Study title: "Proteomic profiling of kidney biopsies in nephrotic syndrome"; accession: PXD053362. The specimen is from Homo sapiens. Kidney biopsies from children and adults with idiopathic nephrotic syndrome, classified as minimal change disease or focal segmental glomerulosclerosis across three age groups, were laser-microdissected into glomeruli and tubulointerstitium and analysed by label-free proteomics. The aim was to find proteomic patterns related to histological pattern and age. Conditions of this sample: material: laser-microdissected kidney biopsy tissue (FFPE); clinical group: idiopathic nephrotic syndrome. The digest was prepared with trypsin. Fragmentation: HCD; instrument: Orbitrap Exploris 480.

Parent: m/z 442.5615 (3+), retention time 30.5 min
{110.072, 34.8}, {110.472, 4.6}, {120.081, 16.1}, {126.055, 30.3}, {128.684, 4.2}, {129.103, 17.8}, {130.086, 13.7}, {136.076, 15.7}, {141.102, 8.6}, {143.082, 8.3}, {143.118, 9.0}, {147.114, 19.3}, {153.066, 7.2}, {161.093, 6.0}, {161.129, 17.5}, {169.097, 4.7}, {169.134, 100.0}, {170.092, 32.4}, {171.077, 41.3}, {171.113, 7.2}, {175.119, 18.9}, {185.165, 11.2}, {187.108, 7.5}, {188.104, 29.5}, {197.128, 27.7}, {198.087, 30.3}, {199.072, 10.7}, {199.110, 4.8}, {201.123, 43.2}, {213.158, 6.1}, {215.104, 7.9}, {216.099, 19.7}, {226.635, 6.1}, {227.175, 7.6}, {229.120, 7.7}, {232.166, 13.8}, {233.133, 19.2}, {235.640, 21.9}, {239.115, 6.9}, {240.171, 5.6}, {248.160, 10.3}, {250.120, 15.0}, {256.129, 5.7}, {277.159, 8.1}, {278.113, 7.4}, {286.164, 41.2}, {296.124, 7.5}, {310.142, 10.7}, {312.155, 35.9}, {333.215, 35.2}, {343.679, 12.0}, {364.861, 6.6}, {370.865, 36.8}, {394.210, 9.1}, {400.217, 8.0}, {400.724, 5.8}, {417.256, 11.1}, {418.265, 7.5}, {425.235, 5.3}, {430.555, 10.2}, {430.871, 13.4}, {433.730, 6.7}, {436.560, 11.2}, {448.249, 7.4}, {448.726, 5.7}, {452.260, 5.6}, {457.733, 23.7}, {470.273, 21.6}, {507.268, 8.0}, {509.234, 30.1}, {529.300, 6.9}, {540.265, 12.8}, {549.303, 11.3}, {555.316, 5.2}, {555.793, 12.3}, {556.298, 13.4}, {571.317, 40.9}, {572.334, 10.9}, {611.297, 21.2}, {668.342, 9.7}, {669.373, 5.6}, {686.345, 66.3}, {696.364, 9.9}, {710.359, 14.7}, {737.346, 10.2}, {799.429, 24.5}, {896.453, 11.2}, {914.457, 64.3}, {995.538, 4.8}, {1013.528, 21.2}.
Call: unidentified
Measured neutral mass: 1324.663 Da